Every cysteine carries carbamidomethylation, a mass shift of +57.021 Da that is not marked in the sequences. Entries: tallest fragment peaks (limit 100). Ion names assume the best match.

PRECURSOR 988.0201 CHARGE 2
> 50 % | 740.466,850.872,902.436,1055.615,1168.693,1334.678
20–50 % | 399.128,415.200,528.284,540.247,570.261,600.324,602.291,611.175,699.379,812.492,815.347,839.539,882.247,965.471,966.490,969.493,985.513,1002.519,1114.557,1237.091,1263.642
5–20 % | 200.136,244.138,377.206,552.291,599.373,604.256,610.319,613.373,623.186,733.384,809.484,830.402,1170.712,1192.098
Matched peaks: 902.44 (y7); 1334.68 (y11); 415.20 (b3); 528.28 (b4)
Sequence: EWVLLGYLVCPDELLR
Probability correct: 0.90
PTMs: only the fixed ones
Molecular formula: C92H143N21O25S
Backbone bonds with an ion: 4 of 15
Order not shown by the fragments: E1-V3, G6-V9, C10-R16

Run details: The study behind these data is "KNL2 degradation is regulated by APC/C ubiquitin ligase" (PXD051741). The specimen is from Arabidopsis thaliana. Conditions of this sample: extract: IgG bead affinity purification, in-gel tryptic digest. Enzyme used for proteolysis: trypsin. Measured on maXis.